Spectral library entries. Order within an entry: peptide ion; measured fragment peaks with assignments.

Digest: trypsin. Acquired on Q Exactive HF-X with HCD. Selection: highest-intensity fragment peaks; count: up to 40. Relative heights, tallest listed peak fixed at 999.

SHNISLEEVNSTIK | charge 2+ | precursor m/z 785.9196
[110.073 37] [imm(H)]
[129.104 50] [y1-H2O]
[130.089 34] [y1-NH3]
[147.115 89] [y1]
[175.121 48]
[197.106 89] [a2]
[208.075 105]
[225.101 999] [b2]
[260.201 47] [y2]
[300.928 32]
[321.132 55] [b3-H2O]
[322.117 41] [b3-NH3]
[339.146 424] [b3]
[361.250 34] [y3]
[393.193 40]
[424.236 97] [a4]
[448.282 46] [y4]
[452.231 262] [b4]
[521.253 48] [b5-H2O]
[539.264 59] [b5]
[562.330 81] [y5]
[634.341 40] [b6-H2O]
[652.357 34]
[661.400 51] [y6]
[730.889 55]
[731.387 63]
[742.401 88] [y13²⁺]
[747.884 41]
[759.393 59]
[768.394 47]
[776.912 48] [parent-H2O²⁺]
[777.410 90] [parent-NH3²⁺]
[781.393 39] [b7]
[790.443 68] [y7]
[910.440 47] [b8]
[919.485 132] [y8]
[1032.573 108] [y9]
[1119.604 442] [y10]
[1232.690 166] [y11]
[1346.734 324] [y12]
Probability correct: 99%

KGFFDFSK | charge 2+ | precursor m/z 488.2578
[120.083 248] [imm(F)]
[129.104 663] [y1-H2O]
[130.088 170] [y1-NH3]
[136.078 999]
[147.115 228] [y1]
[169.100 73] [b2-NH3]
[175.121 273]
[199.183 123]
[200.142 57]
[205.100 61]
[216.137 77] [y2-H2O]
[227.179 79]
[233.095 284]
[234.148 211] [y2]
[250.122 107]
[261.091 190]
[271.180 62]
[274.191 63]
[278.117 906]
[344.161 62]
[346.181 215]
[361.188 437]
[381.218 265] [y3]
[391.203 248]
[410.176 67] [internal FFD]
[457.248 65]
[459.267 222]
[467.198 82] [internal GFFD]
[474.274 968]
[479.744 205] [parent-NH3²⁺]
[496.247 98] [y4]
[578.271 61] [b5-NH3]
[587.359 767]
[595.297 137] [b5]
[643.317 124] [y5]
[700.445 784]
[749.402 88]
[790.387 128] [y6]
[814.489 323]
[847.410 516] [y7]
Probability correct: 99%

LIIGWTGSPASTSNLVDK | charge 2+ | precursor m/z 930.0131
[111.046 139]
[129.104 72] [y1-H2O]
[131.072 79]
[133.088 999]
[137.062 185]
[147.115 95] [y1]
[155.072 167]
[159.094 256] [imm(W)]
[177.115 312]
[187.147 164]
[199.099 285]
[199.183 520] [a2]
[215.143 98]
[227.179 738] [b2]
[243.126 301]
[244.111 93] [internal GW]
[262.143 169] [y2]
[284.201 142] [internal IIG]
[287.153 295]
[288.207 108]
[331.180 176]
[357.197 216] [internal IGW]
[361.213 118] [y3]
[368.239 77]
[375.204 80]
[397.287 168] [b4]
[442.287 76]
[458.246 103] [internal IGWT]
[470.283 198] [internal IIGW]
[555.372 138] [a5]
[571.334 83]
[583.369 79] [b5]
[675.378 85] [y6]
[863.458 108] [y8]
[1031.550 743] [y10]
[1118.583 165] [y11]
[1175.606 502] [y12]
[1276.657 509] [y13]
[1462.739 75] [y14]
[1519.764 186] [y15]
Probability correct: 99%

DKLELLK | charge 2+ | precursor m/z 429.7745
[110.073 46]
[120.083 195]
[129.104 999] [y1-H2O]
[130.088 405] [y1-NH3]
[136.078 60]
[147.115 886] [y1]
[171.115 81]
[184.110 57]
[185.168 46]
[199.183 89]
[209.095 138]
[221.131 61]
[226.122 227] [b2-H2O]
[227.105 42] [b2-NH3]
[242.189 70] [y2-H2O]
[243.137 134] [internal LE]
[244.133 120] [b2]
[260.201 385] [y2]
[267.121 45]
[284.204 42]
[317.223 242]
[339.208 62] [b3-H2O]
[356.223 194] [internal LEL]
[357.222 83] [b3]
[363.747 118] [y6-NH3²⁺]
[372.260 160] [y6²⁺]
[373.286 102] [y3]
[377.253 46]
[420.771 73] [parent-H2O²⁺]
[421.263 89] [parent-NH3²⁺]
[441.179 40]
[472.242 59]
[484.320 57] [y4-H2O]
[486.262 53] [b4]
[502.330 157] [y4]
[571.302 40]
[599.348 99] [b5]
[615.416 514] [y5]
[631.342 47]
[633.326 48]
Probability correct: 99%

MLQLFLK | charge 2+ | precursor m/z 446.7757
[101.073 72] [imm(Q)]
[104.055 462] [imm(M)]
[120.083 93] [imm(F)]
[129.104 86] [y1-H2O]
[130.088 69] [y1-NH3]
[147.115 169] [y1]
[170.095 83]
[172.118 257]
[204.137 43]
[214.158 27] [internal LQ-CO]
[217.140 999] [a2]
[218.099 61]
[233.167 30] [internal LF-CO]
[242.153 141] [internal LQ]
[245.135 132] [b2]
[260.201 115] [y2]
[261.163 62] [internal LF]
[270.119 53]
[300.940 35]
[315.707 28]
[317.223 41]
[332.201 30]
[355.239 67] [internal LQL]
[371.178 56]
[372.193 60]
[374.249 22] [internal LFL]
[389.223 117] [internal QLF]
[401.195 146]
[407.271 162] [y3]
[422.774 42]
[474.313 29]
[501.346 57]
[502.308 67] [internal LQLF]
[520.357 166] [y4]
[630.407 113]
[631.392 252] [y5-NH3]
[648.417 464] [y5]
[679.371 26]
[761.503 351] [y6]
[771.482 24]
Probability correct: 99%